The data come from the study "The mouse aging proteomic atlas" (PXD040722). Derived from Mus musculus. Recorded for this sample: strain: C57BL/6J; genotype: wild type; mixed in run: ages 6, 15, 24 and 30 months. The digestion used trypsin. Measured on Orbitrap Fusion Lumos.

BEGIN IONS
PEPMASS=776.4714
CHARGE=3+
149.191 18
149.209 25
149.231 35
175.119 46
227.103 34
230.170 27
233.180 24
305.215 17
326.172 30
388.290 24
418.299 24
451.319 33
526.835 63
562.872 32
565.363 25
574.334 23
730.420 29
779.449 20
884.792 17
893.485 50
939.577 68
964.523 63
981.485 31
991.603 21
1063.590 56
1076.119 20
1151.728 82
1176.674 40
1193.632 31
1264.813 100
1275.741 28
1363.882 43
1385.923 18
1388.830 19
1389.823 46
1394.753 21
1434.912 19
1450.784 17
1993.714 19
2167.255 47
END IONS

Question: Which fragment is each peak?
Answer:
175.119 → y1 +R
574.334 → y5
730.420 → y7 +GV
893.485 → y8 +Y
964.523 → y9 +A
1063.590 → y10 +V
1176.674 → y11 +L
1275.741 → y12 +V
1388.830 → y13 +I
939.577 → b3 +(tmtpro)-SK(tmtpro)D
526.835 → b4^2 +I
1151.728 → b5 +V
1264.813 → b6 +L
1363.882 → b7 +V
1434.912 → b8 +A
305.215 → whole tag

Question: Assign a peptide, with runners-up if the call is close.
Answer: (tmtpro)-SK(tmtpro)DIVLVAYGVLGTQR
Confidence in the match: high

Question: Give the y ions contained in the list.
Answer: y1, y5, y7, y8, y9, y10, y11, y12 and y13.

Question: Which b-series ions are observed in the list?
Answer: b3, b4, b5, b6, b7 and b8.

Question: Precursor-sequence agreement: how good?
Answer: Using the theoretical m/z of 776.4696, one obtains an error of +2.3 ppm.